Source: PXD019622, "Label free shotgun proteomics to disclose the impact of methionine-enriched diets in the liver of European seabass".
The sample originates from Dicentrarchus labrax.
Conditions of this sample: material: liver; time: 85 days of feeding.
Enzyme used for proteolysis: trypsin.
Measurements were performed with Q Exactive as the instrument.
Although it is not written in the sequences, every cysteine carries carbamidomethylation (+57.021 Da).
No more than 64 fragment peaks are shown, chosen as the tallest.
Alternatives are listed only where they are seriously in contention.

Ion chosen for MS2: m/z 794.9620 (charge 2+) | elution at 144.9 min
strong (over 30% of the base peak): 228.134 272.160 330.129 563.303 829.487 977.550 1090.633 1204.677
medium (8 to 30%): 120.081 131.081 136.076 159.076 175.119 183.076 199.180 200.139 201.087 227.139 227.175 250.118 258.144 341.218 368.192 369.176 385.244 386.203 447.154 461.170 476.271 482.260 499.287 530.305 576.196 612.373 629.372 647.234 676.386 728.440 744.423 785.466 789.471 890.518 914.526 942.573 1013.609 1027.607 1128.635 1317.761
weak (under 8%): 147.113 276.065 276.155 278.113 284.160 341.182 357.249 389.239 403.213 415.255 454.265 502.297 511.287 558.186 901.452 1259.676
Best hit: SAIINISTLISSIEK
Confidence in the match: firm
Other possibilities: none in contention
Chemical formula: C70H125N17O24; Error: +0.7 ppm; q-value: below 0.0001; Taxon: Dicentrarchus labrax; Observed mass: 1587.909 Da; Stretches of unproven order: S1-A2
Assigned peaks:
ion	m/z
y1	147.113
y2	276.155
y3	389.239
y4	476.271
y5	563.303
y6	676.386
y7	789.471
y8	890.518
y9	977.550
y10	1090.633
y11	1204.677
y12	1317.761
b2	159.076
b3	272.160
b4	385.244
b5	499.287
b6	612.373
y2-18	258.144
b5-17	482.260
a2	131.081
a4	357.249
II-28 internal	199.180
IN-28 internal	200.139
II internal	227.175
IN internal	228.134
IIN internal	341.218
ISTL internal	415.255